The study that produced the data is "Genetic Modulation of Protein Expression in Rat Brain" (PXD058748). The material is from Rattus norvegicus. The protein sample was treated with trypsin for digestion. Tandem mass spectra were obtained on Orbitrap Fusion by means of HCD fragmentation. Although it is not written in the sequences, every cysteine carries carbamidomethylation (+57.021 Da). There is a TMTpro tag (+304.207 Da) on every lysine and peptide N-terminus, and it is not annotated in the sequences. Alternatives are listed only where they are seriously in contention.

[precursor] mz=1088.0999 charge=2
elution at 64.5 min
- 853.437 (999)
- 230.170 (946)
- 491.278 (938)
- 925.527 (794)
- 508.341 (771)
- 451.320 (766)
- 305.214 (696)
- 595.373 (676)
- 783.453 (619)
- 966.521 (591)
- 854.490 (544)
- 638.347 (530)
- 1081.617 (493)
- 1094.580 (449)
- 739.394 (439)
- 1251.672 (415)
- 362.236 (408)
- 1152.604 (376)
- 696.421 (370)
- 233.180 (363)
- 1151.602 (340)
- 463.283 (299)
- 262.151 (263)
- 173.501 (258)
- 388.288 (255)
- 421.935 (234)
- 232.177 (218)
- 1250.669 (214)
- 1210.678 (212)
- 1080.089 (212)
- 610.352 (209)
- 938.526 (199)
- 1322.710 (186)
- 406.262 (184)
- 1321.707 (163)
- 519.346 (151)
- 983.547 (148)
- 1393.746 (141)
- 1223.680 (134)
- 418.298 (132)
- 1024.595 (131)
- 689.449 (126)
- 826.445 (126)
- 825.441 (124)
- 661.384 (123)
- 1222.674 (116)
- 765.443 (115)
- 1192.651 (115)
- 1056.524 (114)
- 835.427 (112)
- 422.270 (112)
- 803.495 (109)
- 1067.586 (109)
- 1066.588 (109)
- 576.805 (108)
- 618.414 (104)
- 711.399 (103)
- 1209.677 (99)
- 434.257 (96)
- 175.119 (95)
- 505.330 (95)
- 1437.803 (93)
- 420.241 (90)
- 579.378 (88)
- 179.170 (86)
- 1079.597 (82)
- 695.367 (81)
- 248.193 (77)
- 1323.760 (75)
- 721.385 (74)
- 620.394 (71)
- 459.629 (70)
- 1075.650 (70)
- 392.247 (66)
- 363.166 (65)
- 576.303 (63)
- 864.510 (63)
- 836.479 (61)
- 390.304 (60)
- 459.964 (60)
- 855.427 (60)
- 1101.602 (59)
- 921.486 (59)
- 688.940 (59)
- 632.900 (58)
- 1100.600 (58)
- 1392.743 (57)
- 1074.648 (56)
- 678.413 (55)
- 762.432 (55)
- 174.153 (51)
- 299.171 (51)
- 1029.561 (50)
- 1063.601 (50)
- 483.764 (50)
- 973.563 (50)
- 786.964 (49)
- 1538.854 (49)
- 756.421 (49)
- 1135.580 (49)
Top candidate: GEFTNLQGVAASTSGK
Match confidence: 0.99
Modifications: only the fixed ones
Share of listed intensity explained: 66%
Bond coverage: 15 of 15
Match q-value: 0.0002
From protein: Tripartite motif-containing protein 2 (Trim2, D3ZQG6)
Protein positions: 484-499
Explained peaks: 299.171 (internal-LQG); 305.214 (tag ion); 362.236 (b1); 363.166 (internal-FTN); 451.320 (y1); 463.283 (a2); 491.278 (b2); 508.341 (y2); 595.373 (y3); 610.352 (a3); 638.347 (b3); 678.413 (y4-H2O); 696.421 (y4); 711.399 (a4); 721.385 (b4-H2O); 739.394 (b4); 765.443 (y5-H2O); 783.453 (y5); 825.441 (a5); 826.445 (a5 M+1); 835.427 (b5-H2O); 836.479 (y6-H2O); 853.437 (b5); 854.490 (y6); 925.527 (y7); 938.526 (a6); 966.521 (b6); 1024.595 (y8); 1063.601 (y9-H2O); 1066.588 (a7); 1067.586 (a7 M+1); 1081.617 (y9); 1094.580 (b7); 1151.602 (b8); 1152.604 (b8 M+1); 1192.651 (y10-NH3); 1209.677 (y10); 1222.674 (a9); 1223.680 (a9 M+1); 1250.669 (b9); 1321.707 (b10); 1322.710 (b10 M+1); 1392.743 (b11)